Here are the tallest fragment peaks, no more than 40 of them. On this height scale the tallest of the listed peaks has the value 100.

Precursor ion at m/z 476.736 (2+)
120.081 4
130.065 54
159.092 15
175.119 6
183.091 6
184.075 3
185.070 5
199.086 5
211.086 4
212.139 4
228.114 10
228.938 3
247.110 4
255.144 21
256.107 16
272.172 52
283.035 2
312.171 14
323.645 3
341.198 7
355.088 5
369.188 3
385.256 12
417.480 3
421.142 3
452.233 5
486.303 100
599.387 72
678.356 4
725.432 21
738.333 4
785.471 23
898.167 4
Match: S(+79.97)WITIPR - confident, 99%
Mods: phosphorylation on S1
Chemical formula: C41H66N11O13P
Calculated monoisotopic mass: 951.4579 Da
Bond coverage: 6 of 6
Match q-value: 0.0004
Source protein: Centromere protein C (CENPC, Q03188)
Protein positions: 316-322
Protein's organism: Homo sapiens
Residues whose order the peaks leave open: none
Identified fragments: 486.303 is y4; 599.387 is y5; 272.172 is y2; 785.471 is y6; 255.144 is y2-NH3; 256.107 is b2-H3PO4; 159.092 is imm. W; 385.256 is y3; 175.119 is y1; 369.188 is b3-H3PO4

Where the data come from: Sample organism: Homo sapiens. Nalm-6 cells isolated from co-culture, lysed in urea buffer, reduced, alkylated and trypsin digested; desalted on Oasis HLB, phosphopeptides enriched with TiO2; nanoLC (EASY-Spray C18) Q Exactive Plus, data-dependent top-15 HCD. Digestion enzyme: trypsin.